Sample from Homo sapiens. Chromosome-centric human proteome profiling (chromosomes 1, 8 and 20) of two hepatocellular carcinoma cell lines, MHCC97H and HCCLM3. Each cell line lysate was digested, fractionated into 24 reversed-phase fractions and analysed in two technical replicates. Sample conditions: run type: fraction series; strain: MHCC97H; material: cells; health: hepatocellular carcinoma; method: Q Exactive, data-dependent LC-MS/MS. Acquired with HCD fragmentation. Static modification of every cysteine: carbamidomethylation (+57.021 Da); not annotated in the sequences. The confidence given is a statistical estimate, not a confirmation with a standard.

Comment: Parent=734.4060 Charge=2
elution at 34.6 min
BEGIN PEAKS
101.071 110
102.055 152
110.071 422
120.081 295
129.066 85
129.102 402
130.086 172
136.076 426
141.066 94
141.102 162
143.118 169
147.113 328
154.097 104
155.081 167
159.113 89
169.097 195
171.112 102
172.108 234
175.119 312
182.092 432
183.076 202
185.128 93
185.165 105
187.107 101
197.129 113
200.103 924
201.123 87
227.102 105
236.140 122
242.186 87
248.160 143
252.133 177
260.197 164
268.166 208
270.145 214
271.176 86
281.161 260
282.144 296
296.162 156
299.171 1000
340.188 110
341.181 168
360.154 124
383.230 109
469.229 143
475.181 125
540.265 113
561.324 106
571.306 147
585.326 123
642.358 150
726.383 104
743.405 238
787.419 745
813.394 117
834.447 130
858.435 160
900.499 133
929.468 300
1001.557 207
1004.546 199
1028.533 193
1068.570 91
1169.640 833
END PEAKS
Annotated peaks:
ion	m/z
y(1) +K	147.11
y(2) +T	248.16
y(5) +LEA	561.32
y(7) +PE	787.42
y(8) +L	900.50
y(9) +T	1001.56
y(11) +PA	1169.64
y(11)++	585.33
b(2) +QA	200.10
b(3) +V	299.17
y(1)-H2O	129.10
y(1)-NH3	130.09
b(2)-H2O	182.09
b(2)-NH3	183.08
b(3)-H2O	281.16
b(3)-NH3	282.14
a(1)	101.07
a(2)	172.11
a(3)	271.18
int(PA-CO)	141.10
int(AV-CO)	143.12
int(PA)	169.10
int(AV)	171.11
int(VP)	197.13
int(PE)	227.10
int(PAT-H2O)	252.13
int(AVP)	268.17
int(PAT)	270.15
int(LPE)	340.19
int(PATL)	383.23
int(PELE)	469.23
int(PELEA)	540.27
immonium E	102.06
Putative peptide: QAVPATLPELEATK
Confidence: 0.99
PTMs: none; Elemental formula: C65H110N16O22; Calculated monoisotopic mass: 1466.7981 Da; Error: -0.4 ppm; Matched intensity: 63%; Bond coverage: 8 of 13; Order taken from the database: Q1-A2, P4-A5, P8-E9, L10-A12